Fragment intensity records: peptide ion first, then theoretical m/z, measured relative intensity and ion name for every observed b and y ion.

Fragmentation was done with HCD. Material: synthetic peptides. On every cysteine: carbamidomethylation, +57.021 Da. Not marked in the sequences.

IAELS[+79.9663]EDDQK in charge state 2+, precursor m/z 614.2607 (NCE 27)
[147.113, 33] "y(1)"
[185.128, 100] "b(2)"
[275.171, 30] "y(2)"
[314.171, 62] "b(3)"
[390.198, 11] "y(3)"
[505.225, 13] "y(4)"
[522.200, 11] "y(8) 2+"
[557.719, 17] "y(9) 2+"
[634.268, 15] "y(5)"
[801.266, 32] "y(6)"
[914.350, 16] "y(7)"
[1043.393, 11] "y(8)"
[1114.430, 54] "y(9)"

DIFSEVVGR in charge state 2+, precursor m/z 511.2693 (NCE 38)
[175.119, 31] "y(1)"
[229.118, 28] "b(2)"
[232.140, 12] "y(2)"
[331.209, 15] "y(3)"
[376.187, 3] "b(3)"
[430.277, 30] "y(4)"
[463.219, 7] "b(4)"
[559.320, 34] "y(5)"
[646.352, 91] "y(6)"
[793.420, 100] "y(7)"

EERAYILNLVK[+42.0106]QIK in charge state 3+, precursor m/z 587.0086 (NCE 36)
[147.113, 10] "y(1)"
[260.197, 9] "y(2)"
[329.218, 6] "y(5) 2+"
[385.760, 1] "y(6) 2+"
[388.255, 14] "y(3)"
[415.194, 4] "b(3)"
[486.231, 7] "b(4)"
[551.798, 2] "b(9) 2+"
[558.361, 83] "y(4)"
[649.294, 70] "b(5)"
[657.429, 67] "y(5)"
[762.378, 100] "b(6)"
[770.513, 22] "y(6)"
[875.462, 32] "b(7)"
[884.556, 35] "y(7)"
[989.505, 60] "b(8)"
[997.640, 5] "y(8)"
[1102.589, 9] "b(9)"
[1201.658, 4] "b(10)"

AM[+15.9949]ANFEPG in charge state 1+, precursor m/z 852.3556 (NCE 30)
[173.092, 43] "y(2)"
[219.080, 100] "b(2)"
[290.117, 50] "b(3)"
[302.135, 13] "y(3)"
[404.160, 55] "b(4)"
[551.228, 82] "b(5)"
[680.271, 53] "b(6)"

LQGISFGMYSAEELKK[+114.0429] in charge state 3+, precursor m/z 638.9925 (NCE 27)
[131.081, 7] "y(1) 2+"
[242.150, 65] "b(2)"
[261.156, 31] "y(1)"
[299.171, 21] "b(3)"
[389.251, 33] "y(2)"
[412.255, 11] "b(4)"
[459.748, 11] "y(7) 2+"
[502.335, 35] "y(3)"
[541.280, 9] "y(8) 2+"
[631.377, 39] "y(4)"
[635.311, 8] "y(10) 2+"
[703.377, 26] "b(7)"
[708.845, 11] "y(11) 2+"
[752.361, 34] "y(12) 2+"
[760.420, 62] "y(5)"
[808.903, 17] "y(13) 2+"
[831.457, 54] "y(6)"
[834.418, 44] "b(8)"
[837.414, 42] "y(14) 2+"
[918.489, 100] "y(7)"
[1081.552, 36] "y(8)"
[1269.614, 21] "y(10)"

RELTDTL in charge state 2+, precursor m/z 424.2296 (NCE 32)
[132.102, 30] "y(1)"
[233.150, 10] "y(2)"
[286.151, 8] "b(2)"
[399.235, 13] "b(3)"
[500.283, 13] "b(4)"
[615.310, 100] "b(5)"
[716.357, 22] "b(6)"

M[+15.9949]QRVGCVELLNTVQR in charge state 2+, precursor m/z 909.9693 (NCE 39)
[175.119, 100] "y(1)"
[276.101, 8] "b(2)"
[303.178, 14] "y(2)"
[402.246, 8] "y(3)"
[422.256, 8] "y(7) 2+"
[432.202, 11] "b(3)"
[488.721, 17] "b(8) 2+"
[503.294, 12] "y(4)"
[617.337, 23] "y(5)"
[730.421, 18] "y(6)"
[772.422, 12] "y(13) 2+"
[836.452, 47] "y(14) 2+"
[843.505, 38] "y(7)"
[972.547, 34] "y(8)"
[976.434, 16] "b(8)"
[1071.616, 26] "y(9)"
[1089.518, 8] "b(9)"
[1231.646, 18] "y(10)"
[1288.668, 73] "y(11)"
[1387.736, 43] "y(12)"

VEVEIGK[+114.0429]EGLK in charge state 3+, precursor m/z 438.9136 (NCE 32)
[147.113, 20] "y(1)"
[229.118, 100] "b(2)"
[260.197, 3] "y(2)"
[317.218, 19] "y(3)"
[328.187, 7] "b(3)"
[344.703, 8] "y(5) 2+"
[373.214, 3] "y(6) 2+"
[429.756, 9] "y(7) 2+"
[446.261, 25] "y(4)"
[457.229, 6] "b(4)"
[494.277, 2] "y(8) 2+"
[688.399, 34] "y(5)"
[745.420, 78] "y(6)"
[858.504, 48] "y(7)"
[987.547, 27] "y(8)"

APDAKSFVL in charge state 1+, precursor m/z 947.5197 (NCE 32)
[169.097, 10] "b(2)"
[284.124, 100] "b(3)"
[355.161, 86] "b(4)"
[483.256, 72] "b(5)"
[570.288, 60] "b(6)"
[593.366, 23] "y(5)"
[664.403, 17] "y(6)"
[717.357, 64] "b(7)"
[779.430, 5] "y(7)"
[816.425, 89] "b(8)"
[876.483, 8] "y(8)"

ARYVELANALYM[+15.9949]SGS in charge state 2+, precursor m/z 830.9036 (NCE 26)
[106.050, 2] "y(1)"
[163.071, 2] "y(2)"
[228.146, 2] "b(2)"
[250.103, 10] "y(3)"
[391.209, 2] "b(3)"
[397.139, 41] "y(4)"
[459.246, 8] "b(8) 2+"
[490.277, 12] "b(4)"
[494.764, 33] "b(9) 2+"
[551.306, 21] "b(10) 2+"
[560.202, 39] "y(5)"
[619.320, 18] "b(5)"
[632.838, 17] "b(11) 2+"
[673.286, 9] "y(6)"
[706.356, 12] "b(12) 2+"
[732.404, 23] "b(6)"
[744.323, 5] "y(7)"
[749.872, 3] "b(13) 2+"
[778.382, 2] "b(14) 2+"
[803.441, 32] "b(7)"
[858.366, 6] "y(8)"
[917.484, 23] "b(8)"
[929.403, 4] "y(9)"
[988.521, 46] "b(9)"
[1042.487, 3] "y(10)"
[1101.605, 100] "b(10)"
[1264.668, 55] "b(11)"
[1411.704, 13] "b(12)"

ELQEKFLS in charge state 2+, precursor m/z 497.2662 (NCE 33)
[106.050, 100] "y(1)"
[219.134, 63] "y(2)"
[243.134, 20] "b(2)"
[371.193, 12] "b(3)"
[376.203, 5] "y(6) 2+"
[388.203, 4] "b(6) 2+"
[432.745, 4] "y(7) 2+"
[494.297, 44] "y(4)"
[500.235, 6] "b(4)"
[623.340, 39] "y(5)"
[628.330, 27] "b(5)"
[751.398, 22] "y(6)"
[775.398, 50] "b(6)"
[888.483, 5] "b(7)"

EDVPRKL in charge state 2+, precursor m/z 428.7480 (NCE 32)
[132.102, 4] "y(1)"
[245.077, 23] "b(2)"
[257.179, 14] "y(4) 2+"
[260.197, 3] "y(2)"
[306.713, 13] "y(5) 2+"
[363.201, 7] "b(6) 2+"
[416.298, 6] "y(3)"
[513.351, 100] "y(4)"
[597.299, 2] "b(5)"
[612.419, 17] "y(5)"
[725.394, 5] "b(6)"
[727.446, 10] "y(6)"